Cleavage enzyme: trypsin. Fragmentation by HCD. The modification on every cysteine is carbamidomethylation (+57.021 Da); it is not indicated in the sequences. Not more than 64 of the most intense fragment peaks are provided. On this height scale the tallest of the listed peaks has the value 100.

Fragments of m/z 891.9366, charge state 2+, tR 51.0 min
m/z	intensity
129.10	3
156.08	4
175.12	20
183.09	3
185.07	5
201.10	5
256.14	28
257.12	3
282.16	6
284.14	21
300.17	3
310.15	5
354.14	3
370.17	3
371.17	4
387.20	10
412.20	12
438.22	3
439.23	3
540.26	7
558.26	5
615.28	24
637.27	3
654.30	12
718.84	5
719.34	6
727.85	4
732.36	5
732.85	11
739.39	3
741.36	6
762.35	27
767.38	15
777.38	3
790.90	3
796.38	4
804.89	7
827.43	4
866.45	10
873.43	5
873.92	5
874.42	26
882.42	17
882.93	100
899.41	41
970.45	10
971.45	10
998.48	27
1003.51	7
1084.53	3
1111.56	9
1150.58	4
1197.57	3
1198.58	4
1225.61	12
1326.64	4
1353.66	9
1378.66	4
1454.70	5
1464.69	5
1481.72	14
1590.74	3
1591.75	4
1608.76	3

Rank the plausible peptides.
W(+15.99)VQQNIVHFGGNPDR 90%

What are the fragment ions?
882.93 → p-H2O^2
899.41 → y8
998.48 → y9
762.35 → y7
615.28 → y6
284.14 → b2-H2O
175.12 → y1
767.38 → b6-H2O
1481.72 → y13
412.20 → b3-H2O
654.30 → b5-H2O
1225.61 → b10
732.85 → y13-NH3^2
866.45 → b7-H2O
387.20 → y3
1353.66 → y12
1111.56 → y10
540.26 → b4-H2O
1003.51 → b8-H2O
741.36 → y13^2
558.26 → b4
732.36 → y13-H2O^2
1464.69 → y13-NH3
1150.58 → b9-H2O
371.17 → internal-QQN
1591.75 → b14-H2O 13C
1378.66 → b12-H2O
370.17 → y3-NH3
790.90 → y14^2
1590.74 → b14-H2O
1608.76 → b14

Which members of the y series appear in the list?
y1, y3, y6, y7, y8, y9, y10, y12, y13 and y14.

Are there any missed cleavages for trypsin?
There are none.

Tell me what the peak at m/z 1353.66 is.
m/z: 1353.66 | Ion: y12 | Description: the last 12 residues (QNIVHFGGNPDR), charge 1+

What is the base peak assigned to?
The peak at m/z 882.93 comes from p-H2O^2, that is, the whole peptide after loss of water.